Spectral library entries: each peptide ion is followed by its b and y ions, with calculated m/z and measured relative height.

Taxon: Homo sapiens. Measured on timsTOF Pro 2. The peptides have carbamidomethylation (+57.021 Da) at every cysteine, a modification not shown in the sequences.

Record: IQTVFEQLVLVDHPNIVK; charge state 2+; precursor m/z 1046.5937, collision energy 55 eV
```text
picco 343.198 int. 999 "b3"
picco 442.266 int. 773 "b4"
picco 570.361 int. 465 "y5"
picco 589.334 int. 484 "b5"
picco 921.515 int. 478 "y8"
picco 1058.588 int. 446 "b9"
picco 1133.668 int. 459 "y10"
picco 1374.810 int. 659 "y12"
```

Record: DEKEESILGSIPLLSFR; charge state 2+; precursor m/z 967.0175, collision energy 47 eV
```text
picco 409.219 int. 410 "y3"
picco 502.214 int. 265 "b4"
picco 522.303 int. 207 "y4"
picco 631.257 int. 285 "b5"
picco 718.289 int. 289 "b6"
picco 732.440 int. 738 "y6"
picco 831.373 int. 43 "b7"
picco 845.524 int. 316 "y7"
picco 932.556 int. 133 "y8"
picco 944.457 int. 293 "b8"
picco 989.578 int. 999 "y9"
picco 1001.479 int. 328 "b9"
picco 1088.511 int. 261 "b10"
picco 1102.662 int. 367 "y10"
picco 1215.746 int. 86 "y11"
```

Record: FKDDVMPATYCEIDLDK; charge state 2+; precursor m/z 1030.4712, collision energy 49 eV
```text
picco 262.140 int. 571 "y2"
picco 276.171 int. 999 "b2"
picco 375.224 int. 605 "y3"
picco 391.198 int. 531 "b3"
picco 490.251 int. 588 "y4"
picco 506.225 int. 491 "b4"
picco 603.335 int. 708 "y5"
picco 605.293 int. 651 "b5"
picco 732.377 int. 514 "y6"
picco 736.333 int. 868 "b6"
picco 833.386 int. 211 "b7"
picco 892.408 int. 502 "y7"
picco 904.423 int. 405 "b8"
picco 1005.471 int. 754 "b9"
picco 1055.471 int. 348 "y8"
picco 1156.519 int. 137 "y9"
picco 1168.534 int. 183 "b10"
picco 1227.556 int. 480 "y10"
picco 1324.609 int. 331 "y11"
picco 1455.649 int. 480 "y12"
picco 1457.608 int. 257 "b12"
```

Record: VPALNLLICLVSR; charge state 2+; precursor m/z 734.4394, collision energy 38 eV
```text
picco 361.219 int. 917 "y3"
picco 474.303 int. 630 "y4"
picco 495.293 int. 869 "b5"
picco 608.377 int. 356 "b6"
picco 634.334 int. 684 "y5"
picco 747.418 int. 356 "y6"
picco 860.502 int. 383 "y7"
picco 973.586 int. 301 "y8"
picco 994.575 int. 212 "b9"
picco 1087.629 int. 999 "y9"
picco 1200.713 int. 561 "y10"
picco 1271.750 int. 691 "y11"
```

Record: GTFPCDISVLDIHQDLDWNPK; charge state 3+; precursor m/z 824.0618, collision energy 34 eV
```text
picco 544.288 int. 571 "y4"
picco 633.317 int. 677 "y10^2"
picco 747.373 int. 502 "y12^2"
picco 791.339 int. 292 "b7"
picco 887.426 int. 652 "y7"
picco 977.440 int. 732 "b9"
picco 1015.484 int. 521 "y8"
picco 1083.020 int. 540 "y18^2"
picco 1114.010 int. 348 "b19^2"
picco 1152.543 int. 999 "y9"
picco 1493.738 int. 484 "y12"
```